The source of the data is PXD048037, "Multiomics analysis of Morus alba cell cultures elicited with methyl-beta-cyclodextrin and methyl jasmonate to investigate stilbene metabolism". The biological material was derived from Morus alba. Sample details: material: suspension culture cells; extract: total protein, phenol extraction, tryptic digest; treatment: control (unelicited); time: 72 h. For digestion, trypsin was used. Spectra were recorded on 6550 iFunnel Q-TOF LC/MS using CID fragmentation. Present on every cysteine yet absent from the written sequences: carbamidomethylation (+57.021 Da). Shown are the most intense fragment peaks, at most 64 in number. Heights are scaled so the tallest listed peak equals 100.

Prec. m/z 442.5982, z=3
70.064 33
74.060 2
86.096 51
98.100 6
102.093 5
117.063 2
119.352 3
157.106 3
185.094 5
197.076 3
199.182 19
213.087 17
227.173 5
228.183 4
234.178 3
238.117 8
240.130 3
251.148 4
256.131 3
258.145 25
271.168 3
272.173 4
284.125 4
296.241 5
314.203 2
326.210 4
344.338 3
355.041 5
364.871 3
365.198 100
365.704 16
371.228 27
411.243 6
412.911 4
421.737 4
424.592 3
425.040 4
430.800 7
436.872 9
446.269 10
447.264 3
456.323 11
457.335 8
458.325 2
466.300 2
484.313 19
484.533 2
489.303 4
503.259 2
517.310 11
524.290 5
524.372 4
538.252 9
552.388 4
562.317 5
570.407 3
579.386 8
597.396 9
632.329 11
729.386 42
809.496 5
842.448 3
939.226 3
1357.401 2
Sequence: LISGLIPDAGTIR
Certainty: almost certain
Elemental formula: C59H104N16O18
Calculated monoisotopic mass: 1324.7715 Da
Precursor error: +1.0 ppm
Intensity explained: 67%
Bond coverage: 8 of 12
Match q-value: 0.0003
From protein: Late embryogenesis abundant protein Lea14-A (L484_020339, W9RF40)
Position in protein: 108-120
Precursor neutral mass: 1324.773 Da
Residues the ladder does not order: G10-R13
Identified fragments: y4 at 446.269, y5 at 517.310, y6 at 632.329, y7 at 729.386, y7²⁺ at 365.198, y8²⁺ at 421.737, b2 at 227.173, b3 at 314.203, b4 at 371.228, b5 at 484.313, b6 at 597.396, y1-H2O at 157.106, b5-H2O at 466.300, b6-H2O at 579.386, a2 at 199.182, internal PD at 213.087, internal ISG at 258.145, internal PDA at 284.125, imm(P) at 70.064, imm(T) at 74.060, imm(L/I) at 86.096